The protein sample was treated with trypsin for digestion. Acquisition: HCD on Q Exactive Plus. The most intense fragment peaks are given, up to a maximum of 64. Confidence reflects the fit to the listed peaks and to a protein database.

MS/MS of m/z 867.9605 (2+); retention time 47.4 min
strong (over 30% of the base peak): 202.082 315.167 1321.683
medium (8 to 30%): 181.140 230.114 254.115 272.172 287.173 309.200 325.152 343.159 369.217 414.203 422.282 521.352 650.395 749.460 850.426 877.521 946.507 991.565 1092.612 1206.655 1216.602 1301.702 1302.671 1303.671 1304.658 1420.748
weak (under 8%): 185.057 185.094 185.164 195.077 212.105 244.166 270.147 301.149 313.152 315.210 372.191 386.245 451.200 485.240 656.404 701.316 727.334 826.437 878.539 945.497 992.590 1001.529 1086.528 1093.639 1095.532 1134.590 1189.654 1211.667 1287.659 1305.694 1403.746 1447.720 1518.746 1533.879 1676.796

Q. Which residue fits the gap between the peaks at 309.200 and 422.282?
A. The distance between the peaks is 113.082, which fits the residue mass of leucine or isoleucine (L/I), 113.084.

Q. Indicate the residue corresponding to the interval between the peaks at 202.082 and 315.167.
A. Here the gap is 113.085, a match for leucine or isoleucine (L/I) with its residue mass of 113.084.

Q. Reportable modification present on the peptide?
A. Yes, the peptide has a heavy SILAC label on R15.

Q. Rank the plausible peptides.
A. SNLVDNTNQVEVLQR(+6.02) (very strong, 99%)

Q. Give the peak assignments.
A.
181.140,y1
185.057,b2-NH3
202.082,b2
287.173,a3
309.200,y2
315.167,b3
422.282,y3
521.352,y4
650.395,y5
749.460,y6
877.521,y7
991.565,y8
1092.612,y9
1206.655,y10
1303.671,y11-H2O
1304.658,y11-NH3
1321.683,y11
1420.748,y12

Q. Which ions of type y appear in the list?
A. y1, y2, y3, y4, y5, y6, y7, y8, y9, y10, y11 and y12.